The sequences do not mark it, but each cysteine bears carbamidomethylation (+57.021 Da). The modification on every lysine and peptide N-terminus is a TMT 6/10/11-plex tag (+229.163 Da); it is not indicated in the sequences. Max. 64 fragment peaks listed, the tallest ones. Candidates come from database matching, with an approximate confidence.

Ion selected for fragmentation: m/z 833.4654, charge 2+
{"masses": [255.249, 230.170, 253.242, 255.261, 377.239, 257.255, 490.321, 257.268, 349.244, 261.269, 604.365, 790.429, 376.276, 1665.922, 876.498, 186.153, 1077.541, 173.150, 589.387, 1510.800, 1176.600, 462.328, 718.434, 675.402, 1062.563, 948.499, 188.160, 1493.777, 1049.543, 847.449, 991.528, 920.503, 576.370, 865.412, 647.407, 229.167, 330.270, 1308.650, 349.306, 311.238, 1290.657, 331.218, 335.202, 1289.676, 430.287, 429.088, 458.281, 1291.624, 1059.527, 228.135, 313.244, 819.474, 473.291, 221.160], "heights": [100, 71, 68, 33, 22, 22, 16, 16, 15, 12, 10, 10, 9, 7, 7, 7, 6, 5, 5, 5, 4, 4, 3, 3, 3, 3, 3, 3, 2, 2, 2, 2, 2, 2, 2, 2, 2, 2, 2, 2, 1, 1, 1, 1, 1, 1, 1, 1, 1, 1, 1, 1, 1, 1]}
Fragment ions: cleaved tag 230.170, a1+ 349.244, y1+ 376.276, b1+ 377.239, a2+ 462.328, y2-NH3+ 473.291, b2+ 490.321, a3+ 576.370, y3+ 589.387, b3+ 604.365, a4+ 647.407, b4+ 675.402, y4+ 718.434, b5+ 790.429, y5+ 819.474, b6+ 847.449, y6+ 876.498, a7+ 920.503, b7+ 948.499, y7+ 991.528, a8+ 1049.543, b8-H2O+ 1059.527, y8+ 1062.563, b8+ 1077.541, b9+ 1176.600, b10+ 1290.657, p+ 1665.922
Interpretation: FLNADGTEVNK
P(correct): 0.99
PTMs: only the fixed ones; Elemental formula: C68[13C]8H122N16[15N]2O23; Calculated monoisotopic mass: 1664.9139 Da; Intensity explained: 42%; Backbone bonds with an ion: 10 of 10; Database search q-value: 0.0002; Neutral mass: 1664.916 Da

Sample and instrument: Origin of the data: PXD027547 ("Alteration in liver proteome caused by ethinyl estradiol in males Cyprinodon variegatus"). Sample species: Cyprinodon variegatus. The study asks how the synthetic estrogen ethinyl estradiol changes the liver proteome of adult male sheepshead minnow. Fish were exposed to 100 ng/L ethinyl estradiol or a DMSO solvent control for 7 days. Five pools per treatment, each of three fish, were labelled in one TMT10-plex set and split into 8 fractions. Sample conditions: run type: fraction series; material: liver; sex: male; TMT mix: 5 ethinyl estradiol 100 ng/L pools and 5 solvent control (DMSO) pools; time: 7 days exposure. The sample was digested using trypsin. The spectra were recorded on LTQ Orbitrap Elite.